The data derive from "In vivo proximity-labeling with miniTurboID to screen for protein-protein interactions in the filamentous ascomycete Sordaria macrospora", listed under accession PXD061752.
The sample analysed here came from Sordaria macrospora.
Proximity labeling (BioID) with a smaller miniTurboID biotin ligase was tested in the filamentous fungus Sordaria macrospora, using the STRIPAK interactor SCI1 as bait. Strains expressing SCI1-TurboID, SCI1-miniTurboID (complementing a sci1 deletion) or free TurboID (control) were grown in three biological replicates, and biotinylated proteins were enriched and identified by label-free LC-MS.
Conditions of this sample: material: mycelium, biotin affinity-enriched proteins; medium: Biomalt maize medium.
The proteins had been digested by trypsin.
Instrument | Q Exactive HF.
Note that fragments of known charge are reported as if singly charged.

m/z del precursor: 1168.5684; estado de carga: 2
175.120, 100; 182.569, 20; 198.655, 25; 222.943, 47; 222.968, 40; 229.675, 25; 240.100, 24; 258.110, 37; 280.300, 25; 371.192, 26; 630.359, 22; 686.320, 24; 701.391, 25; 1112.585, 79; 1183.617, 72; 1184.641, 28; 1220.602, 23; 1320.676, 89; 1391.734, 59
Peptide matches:
  EQIWEMQAHAGK(+226.08)ANELVR (prob. 0.90)
PTMs: biotinylation on K12; Calculated mass: 2335.1202 Da; Mass error: +0.9 ppm; Protein's organism: Sordaria macrospora; Neutral mass: 2335.122 Da
Peak annotations:
m/z 175.120: y1
m/z 630.359: y5
m/z 701.391: y6
m/z 1112.585: y8
m/z 1183.617: y9
m/z 1320.676: y10
m/z 1391.734: y11
m/z 258.110: b2
m/z 371.192: b3
m/z 686.320: b5
m/z 240.100: b2-18